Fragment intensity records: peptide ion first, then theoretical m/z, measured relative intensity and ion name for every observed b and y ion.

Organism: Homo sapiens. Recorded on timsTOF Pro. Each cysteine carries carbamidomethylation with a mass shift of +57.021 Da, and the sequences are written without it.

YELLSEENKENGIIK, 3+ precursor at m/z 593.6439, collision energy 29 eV
'260.197','45' y2
'293.113','44' b2
'401.245','31' y7²⁺
'406.197','28' b3
'519.281','25' b4
'522.788','83' y9²⁺
'544.345','35' y5
'587.309','57' y10²⁺
'606.313','56' b5
'630.825','100' y11²⁺
'673.388','52' y6
'687.367','86' y12²⁺
'743.909','55' y13²⁺
'801.483','12' y7
'808.430','75' y14²⁺
'864.399','36' b7
'915.526','19' y8
'1044.568','60' y9
'1260.643','19' y11

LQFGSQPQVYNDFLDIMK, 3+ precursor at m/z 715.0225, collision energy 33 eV
'383.712','91' y6²⁺
'389.218','47' b3
'391.237','29' y3
'446.240','46' b4
'498.247','72' y8²⁺
'506.264','100' y4
'533.272','60' b5
'579.779','57' y9²⁺
'619.348','57' y5
'629.313','29' y10²⁺
'661.330','59' b6
'741.869','44' y12²⁺
'758.383','8' b7
'766.417','54' y6
'881.444','48' y7
'886.442','61' b8
'985.510','36' b9
'995.487','21' y8
'1158.550','40' y9
'1257.618','28' y10

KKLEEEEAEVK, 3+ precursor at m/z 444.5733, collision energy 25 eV
'246.181','11' y2
'352.677','77' y6²⁺
'443.729','59' b7²⁺
'446.261','100' y4
'499.324','37' b4
'575.304','50' y5
'602.309','58' y10²⁺
'628.366','31' b5
'704.346','45' y6
'757.409','22' b6
'833.389','11' y7
'957.489','60' b8

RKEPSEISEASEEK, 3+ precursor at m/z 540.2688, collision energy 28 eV
'299.669','100' b5²⁺
'563.267','76' y5
'564.288','87' b10²⁺
'692.310','43' y6
'727.373','34' b6
'779.342','66' y7

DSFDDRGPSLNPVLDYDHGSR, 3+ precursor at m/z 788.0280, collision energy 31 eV
'319.172','36' y3
'367.664','57' y6²⁺
'456.231','16' y4
'465.162','40' b4
'481.720','30' y8²⁺
'531.254','31' y9²⁺
'545.744','34' b10²⁺
'571.258','30' y5
'579.781','100' y10²⁺
'602.765','51' b11²⁺
'636.802','32' y11²⁺
'651.291','46' b12²⁺
'700.826','59' b13²⁺
'734.322','28' y6
'736.290','16' b6
'793.311','30' b7
'814.881','31' b15²⁺
'849.349','48' y7
'896.413','15' b16²⁺
'962.433','36' y8
'977.396','15' b9
'1061.501','25' y9
'1090.480','33' b10
'1094.483','30' b20²⁺
'1158.554','23' y10
'1204.523','17' b11
'1272.597','14' y11

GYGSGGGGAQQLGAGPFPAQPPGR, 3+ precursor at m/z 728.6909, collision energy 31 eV
'329.193','18' y3
'361.701','37' y7²⁺
'422.167','34' b5
'426.246','42' y4
'435.235','32' y8²⁺
'483.761','32' y9²⁺
'512.272','49' y10²⁺
'547.791','66' y11²⁺
'554.305','47' y5
'576.301','36' y12²⁺
'625.342','53' y6
'632.844','66' y13²⁺
'664.269','43' b9
'696.873','37' y14²⁺
'722.394','100' y7
'792.327','25' b10
'869.463','19' y8
'920.386','18' b11
'966.516','30' y9
'1023.537','13' y10
'1033.470','9' b12
'1090.491','44' b13
'1094.574','25' y11
'1151.596','19' y12
'1161.528','13' b14
'1218.550','25' b15
'1462.671','18' b17

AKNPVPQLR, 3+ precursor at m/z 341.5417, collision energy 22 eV
'314.182','51' b3
'411.235','22' b4
'412.243','35' y7²⁺
'416.262','43' y3
'424.753','29' b8²⁺
'513.314','100' y4

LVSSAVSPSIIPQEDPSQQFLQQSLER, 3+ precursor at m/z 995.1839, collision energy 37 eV
'300.192','52' b3
'304.162','51' y2
'387.224','44' b4
'417.246','33' y3
'458.261','69' b5
'504.278','53' y4
'557.329','56' b6
'574.807','45' y9²⁺
'632.336','71' y5
'638.836','6' y10²⁺
'644.361','61' b7
'730.878','84' y12²⁺
'760.395','77' y6
'788.392','41' y13²⁺
'828.446','44' b9
'852.913','43' y14²⁺
'873.479','38' y7
'941.530','28' b10
'965.469','100' y16²⁺
'1020.547','38' y8
'1022.011','64' y17²⁺
'1054.614','96' b11
'1148.606','42' y9
'1170.595','31' y20²⁺
'1214.111','40' y21²⁺
'1276.664','71' y10
'1408.768','16' b14
'1460.749','36' y12

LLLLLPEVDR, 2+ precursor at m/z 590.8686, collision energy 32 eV
'227.175','55' b2
'340.259','55' b3
'389.214','37' y3
'453.344','58' b4
'566.428','29' b5
'615.310','100' y5
'728.394','78' y6
'841.478','60' y7
'954.562','45' y8

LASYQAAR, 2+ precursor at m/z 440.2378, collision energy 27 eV
'272.160','72' b3
'317.193','78' y3
'445.252','78' y4
'608.315','62' y5
'695.347','96' y6
'766.384','100' y7

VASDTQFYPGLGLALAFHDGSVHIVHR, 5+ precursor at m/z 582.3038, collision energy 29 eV
'411.246','9' y3
'452.759','98' y8²⁺
'524.330','56' y4
'578.802','81' y10²⁺
'602.278','25' b6
'652.336','100' y11²⁺
'687.855','72' y12²⁺
'744.397','51' y13²⁺
'749.346','67' b7
'760.458','38' y6
'779.916','27' y14²⁺
'1374.703','65' y12